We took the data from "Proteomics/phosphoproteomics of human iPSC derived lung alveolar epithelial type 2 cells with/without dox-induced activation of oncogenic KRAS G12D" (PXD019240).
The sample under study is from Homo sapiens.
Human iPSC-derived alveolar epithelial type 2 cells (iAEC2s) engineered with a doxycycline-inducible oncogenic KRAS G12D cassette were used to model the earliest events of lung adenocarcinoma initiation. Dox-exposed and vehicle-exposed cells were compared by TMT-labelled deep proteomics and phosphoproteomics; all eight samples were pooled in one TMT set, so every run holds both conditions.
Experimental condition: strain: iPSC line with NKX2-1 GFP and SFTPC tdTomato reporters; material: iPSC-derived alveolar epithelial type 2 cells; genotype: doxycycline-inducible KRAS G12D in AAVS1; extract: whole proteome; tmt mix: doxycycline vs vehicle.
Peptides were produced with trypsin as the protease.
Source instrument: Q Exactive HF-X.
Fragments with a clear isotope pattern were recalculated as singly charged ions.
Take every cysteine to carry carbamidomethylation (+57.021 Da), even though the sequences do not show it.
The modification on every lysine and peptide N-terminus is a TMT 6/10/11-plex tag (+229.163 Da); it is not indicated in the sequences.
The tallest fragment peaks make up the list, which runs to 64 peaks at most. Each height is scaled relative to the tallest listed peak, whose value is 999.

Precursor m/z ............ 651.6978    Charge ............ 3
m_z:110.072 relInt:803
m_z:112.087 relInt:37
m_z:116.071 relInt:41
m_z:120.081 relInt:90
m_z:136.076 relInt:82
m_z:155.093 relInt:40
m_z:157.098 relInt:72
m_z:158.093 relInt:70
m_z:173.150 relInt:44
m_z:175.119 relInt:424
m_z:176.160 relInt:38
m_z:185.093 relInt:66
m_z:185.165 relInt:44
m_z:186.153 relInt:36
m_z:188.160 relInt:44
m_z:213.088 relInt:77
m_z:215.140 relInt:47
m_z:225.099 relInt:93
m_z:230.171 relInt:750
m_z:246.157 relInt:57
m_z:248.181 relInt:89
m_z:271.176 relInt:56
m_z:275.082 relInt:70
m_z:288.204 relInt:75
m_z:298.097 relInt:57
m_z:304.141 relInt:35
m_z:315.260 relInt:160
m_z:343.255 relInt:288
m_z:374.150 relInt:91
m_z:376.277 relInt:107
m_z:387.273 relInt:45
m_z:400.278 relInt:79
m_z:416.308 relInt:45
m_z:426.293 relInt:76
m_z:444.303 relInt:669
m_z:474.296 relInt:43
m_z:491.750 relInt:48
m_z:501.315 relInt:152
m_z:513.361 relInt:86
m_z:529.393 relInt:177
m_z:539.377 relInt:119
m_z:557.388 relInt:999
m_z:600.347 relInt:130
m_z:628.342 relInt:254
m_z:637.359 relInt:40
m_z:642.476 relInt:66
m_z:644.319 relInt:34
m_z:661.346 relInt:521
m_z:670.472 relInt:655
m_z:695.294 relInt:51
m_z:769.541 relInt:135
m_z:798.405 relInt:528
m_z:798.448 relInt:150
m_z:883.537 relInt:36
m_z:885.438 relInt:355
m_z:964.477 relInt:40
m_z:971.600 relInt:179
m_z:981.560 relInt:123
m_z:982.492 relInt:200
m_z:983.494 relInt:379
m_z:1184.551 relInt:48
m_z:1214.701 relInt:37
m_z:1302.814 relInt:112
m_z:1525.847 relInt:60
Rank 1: LTIIVSDPSHCNVLR (very high, 99%)
Calculated monoisotopic mass: 1952.0716 Da
Share of listed intensity explained: 79%
Cleavages seen: 13 of 14
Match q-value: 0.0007
Species: Homo sapiens
Observed mass: 1952.072 Da
Fragment assignments: y1 = 175.119, y2 = 288.204, y3 = 387.273, y4 = 501.315, y5 = 661.346, y6 = 798.405, y7 = 885.438, y8 = 982.492, y8 2+ = 491.750, y10 = 1184.551, b1 = 343.255, b2 = 444.303, b3 = 557.388, b4 = 670.472, b5 = 769.541, b7 = 971.600, y1-NH3 = 158.093, y2-NH3 = 271.176, y5-NH3 = 644.319, y8-H2O = 964.477, b2-H2O = 426.293, b3-H2O = 539.377, a1 = 315.260, a2 = 416.308, a3 = 529.393, a4 = 642.476, internal PS-CO = 157.098, internal PS = 185.093, internal DP = 213.088, internal TI = 215.140, internal SH = 225.099, internal CN = 275.082, internal HC = 298.097, internal CNV = 374.150, internal PSHCNV = 695.294, immonium H = 110.072, immonium R-NH3 = 112.087, cleaved tag = 230.171